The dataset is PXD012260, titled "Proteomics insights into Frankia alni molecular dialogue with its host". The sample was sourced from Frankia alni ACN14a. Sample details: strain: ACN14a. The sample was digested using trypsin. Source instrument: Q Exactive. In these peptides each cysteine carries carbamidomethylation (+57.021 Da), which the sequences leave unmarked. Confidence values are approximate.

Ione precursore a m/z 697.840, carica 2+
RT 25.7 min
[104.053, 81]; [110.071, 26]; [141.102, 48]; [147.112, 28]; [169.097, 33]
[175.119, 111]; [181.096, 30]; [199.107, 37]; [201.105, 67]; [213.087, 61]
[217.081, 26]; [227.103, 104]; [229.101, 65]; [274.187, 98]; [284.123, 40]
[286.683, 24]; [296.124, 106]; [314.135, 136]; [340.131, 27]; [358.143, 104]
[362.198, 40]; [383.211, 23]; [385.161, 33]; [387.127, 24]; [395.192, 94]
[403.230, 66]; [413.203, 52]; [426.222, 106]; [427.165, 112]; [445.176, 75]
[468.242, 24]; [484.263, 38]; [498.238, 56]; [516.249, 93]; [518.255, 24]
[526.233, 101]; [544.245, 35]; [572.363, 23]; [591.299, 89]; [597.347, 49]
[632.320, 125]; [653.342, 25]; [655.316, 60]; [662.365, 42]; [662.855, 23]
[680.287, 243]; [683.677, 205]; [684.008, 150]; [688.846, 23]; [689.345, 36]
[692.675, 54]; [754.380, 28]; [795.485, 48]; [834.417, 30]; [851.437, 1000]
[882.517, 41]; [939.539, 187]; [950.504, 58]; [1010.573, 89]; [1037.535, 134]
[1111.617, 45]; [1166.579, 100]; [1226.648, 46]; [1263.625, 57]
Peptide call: MPESVPVHDEVR (very strong)
Modifications: none
Chemical formula: C59H95N17O20S
Explained intensity: 62%
Bond coverage: 11 of 11
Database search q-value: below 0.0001
Taxon: Frankia alni
Order taken from the database: none
Peak assignments:
* 104.05 = Imm-M
* 110.07 = Imm-H
* 175.12 = y1
* 199.11 = internal PE-28
* 201.11 = a2
* 217.08 = internal ES
* 227.10 = internal PE
* 229.10 = b2
* 274.19 = y2
* 296.12 = internal PES-18
* 314.14 = internal PES
* 340.13 = b3-18
* 358.14 = b3
* 403.23 = y3
* 413.20 = internal PESV
* 426.22 = y7^2+
* 427.17 = b4-18
* 445.18 = b4
* 516.25 = a5
* 518.26 = y4
* 526.23 = b5-18
* 544.25 = b5
* 632.32 = y11^2+
* 655.32 = y5
* 754.38 = y6
* 834.42 = y7-17
* 851.44 = y7
* 950.50 = y8
* 1037.54 = y9
* 1166.58 = y10
* 1263.63 = y11